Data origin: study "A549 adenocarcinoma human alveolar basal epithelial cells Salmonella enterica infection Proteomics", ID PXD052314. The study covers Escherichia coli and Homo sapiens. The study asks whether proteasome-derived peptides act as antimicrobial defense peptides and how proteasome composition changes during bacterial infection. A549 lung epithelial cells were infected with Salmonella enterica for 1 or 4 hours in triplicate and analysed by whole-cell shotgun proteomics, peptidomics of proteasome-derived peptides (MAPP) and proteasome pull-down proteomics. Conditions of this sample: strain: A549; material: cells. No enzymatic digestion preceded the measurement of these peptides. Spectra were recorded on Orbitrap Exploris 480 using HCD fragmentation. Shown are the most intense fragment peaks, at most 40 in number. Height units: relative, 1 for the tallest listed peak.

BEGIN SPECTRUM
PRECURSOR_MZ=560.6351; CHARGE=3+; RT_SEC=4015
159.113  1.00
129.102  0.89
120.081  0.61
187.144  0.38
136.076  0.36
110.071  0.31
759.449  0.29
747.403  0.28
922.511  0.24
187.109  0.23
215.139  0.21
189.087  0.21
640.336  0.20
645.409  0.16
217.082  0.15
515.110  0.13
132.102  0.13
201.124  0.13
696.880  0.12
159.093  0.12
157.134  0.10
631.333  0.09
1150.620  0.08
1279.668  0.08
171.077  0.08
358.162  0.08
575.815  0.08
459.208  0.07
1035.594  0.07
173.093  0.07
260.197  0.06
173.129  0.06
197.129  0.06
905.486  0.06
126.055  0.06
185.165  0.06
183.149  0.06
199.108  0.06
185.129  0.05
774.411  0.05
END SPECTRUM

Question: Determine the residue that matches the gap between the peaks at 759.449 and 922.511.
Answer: With a residue mass of 163.063, tyrosine (Y) matches the gap of 163.062.

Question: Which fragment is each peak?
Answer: a2 159.113, internal-TL-CO 187.144, imm. Y 136.076, y7 759.449, y13^2 747.403, y8 922.511, b2 187.109, internal-TL 215.139, y11^2 640.336, y6 645.409, y1 132.102, internal-VT 201.124, y12^2 696.880, y11-H2O^2 631.333, y10 1150.620, y11 1279.668, internal-LED 358.162, y10^2 575.815, internal-TLED 459.208, y9 1035.594, internal-AT 173.093, y2 260.197, internal-VT-CO 173.129, internal-TL-H2O 197.129, y8-NH3 905.486

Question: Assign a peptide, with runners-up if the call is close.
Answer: SVTLEDLYNGATRKL (confidence 99%)